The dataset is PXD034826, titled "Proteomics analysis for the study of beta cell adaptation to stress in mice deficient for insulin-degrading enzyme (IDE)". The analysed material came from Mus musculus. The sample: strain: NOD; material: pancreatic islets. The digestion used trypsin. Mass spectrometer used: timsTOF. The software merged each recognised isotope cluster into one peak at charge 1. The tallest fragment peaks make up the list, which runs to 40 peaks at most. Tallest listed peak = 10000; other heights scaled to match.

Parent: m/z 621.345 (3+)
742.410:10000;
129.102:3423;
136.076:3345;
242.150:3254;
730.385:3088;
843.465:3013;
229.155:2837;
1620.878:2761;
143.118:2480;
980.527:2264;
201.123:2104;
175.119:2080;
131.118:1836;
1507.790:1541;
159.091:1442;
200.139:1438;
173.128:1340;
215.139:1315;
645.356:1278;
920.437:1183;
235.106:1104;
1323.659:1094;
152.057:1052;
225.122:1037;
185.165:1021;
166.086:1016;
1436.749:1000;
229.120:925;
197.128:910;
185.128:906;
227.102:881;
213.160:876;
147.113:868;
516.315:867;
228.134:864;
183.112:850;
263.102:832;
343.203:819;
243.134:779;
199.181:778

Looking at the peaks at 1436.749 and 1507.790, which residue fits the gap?
Here the gap is 71.041, a match for alanine (A) with its residue mass of 71.037.

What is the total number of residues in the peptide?
It has 16 residues.

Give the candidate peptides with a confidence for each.
- LQLALDVEHLGEQIQR | 99%

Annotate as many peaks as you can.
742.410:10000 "none";
129.102:3423 "none";
136.076:3345 "none";
242.150:3254 "b2";
730.385:3088 "y6";
843.465:3013 "y7";
229.155:2837 "none";
1620.878:2761 "y14";
143.118:2480 "none";
980.527:2264 "y8";
201.123:2104 "none";
175.119:2080 "y1";
131.118:1836 "none";
1507.790:1541 "y13";
159.091:1442 "none";
200.139:1438 "none";
173.128:1340 "none";
215.139:1315 "none";
645.356:1278 "none";
920.437:1183 "none";
235.106:1104 "none";
1323.659:1094 "y11";
152.057:1052 "none";
225.122:1037 "b2-NH3";
185.165:1021 "none";
166.086:1016 "none";
1436.749:1000 "y12";
229.120:925 "none";
197.128:910 "none";
185.128:906 "none";
227.102:881 "none";
213.160:876 "none";
147.113:868 "none";
516.315:867 "none";
228.134:864 "none";
183.112:850 "none";
263.102:832 "none";
343.203:819 "none";
243.134:779 "none";
199.181:778 "none"

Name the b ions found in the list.
b2.

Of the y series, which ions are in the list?
y1, y6, y7, y8, y11, y12, y13 and y14.

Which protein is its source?
Conserved oligomeric Golgi complex subunit 2 (Cog2, Q921L5), residues 686 to 701.

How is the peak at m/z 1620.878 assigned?
Ion: y14. m/z: 1620.878. Corresponds to the last 14 residues (LALDVEHLGEQIQR), charge 1+.